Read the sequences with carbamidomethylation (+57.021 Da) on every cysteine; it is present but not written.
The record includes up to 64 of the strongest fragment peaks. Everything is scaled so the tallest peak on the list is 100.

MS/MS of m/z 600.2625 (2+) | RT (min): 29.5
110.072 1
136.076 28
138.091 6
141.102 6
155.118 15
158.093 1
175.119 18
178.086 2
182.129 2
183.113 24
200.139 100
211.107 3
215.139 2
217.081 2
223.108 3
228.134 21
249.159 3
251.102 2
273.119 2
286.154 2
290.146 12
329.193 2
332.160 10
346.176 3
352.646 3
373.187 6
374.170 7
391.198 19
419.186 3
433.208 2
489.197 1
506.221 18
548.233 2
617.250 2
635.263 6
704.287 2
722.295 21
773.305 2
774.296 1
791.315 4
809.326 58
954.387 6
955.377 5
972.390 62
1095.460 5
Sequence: NLYSSESEDR (confidence 99%)
Elemental formula: C48H74N14O22
Monoisotopic mass: 1198.5102 Da
Matched intensity: 82%
Source protein: Nicotinamide/nicotinic acid mononucleotide adenylyltransferase 1 (NMNAT1, Q9HAN9)
Residues: 252-261
Organism: Homo sapiens
Precursor neutral mass: 1198.510 Da
Order not shown by the fragments: N1-L2
Peak assignments: imm Y = 136.08 | y1-17 = 158.09 | y1 = 175.12 | a2 = 200.14 | b2-17 = 211.11 | SE internal = 217.08 | YS-28 internal = 223.11 | b2 = 228.13 | YS internal = 251.10 | y2-17 = 273.12 | y2 = 290.15 | y6-18(2+) = 352.65 | b3-18 = 373.19 | b3-17 = 374.17 | b3 = 391.20 | y3 = 419.19 | y4-17 = 489.20 | y4 = 506.22 | b5-17 = 548.23 | y5-18 = 617.25 | y5 = 635.26 | y6-18 = 704.29 | y6 = 722.30 | y7-18 = 791.32 | y7 = 809.33 | y8-18 = 954.39 | y8 = 972.39

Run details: Taxonomy: Homo sapiens. Ion dissociation was performed by HCD.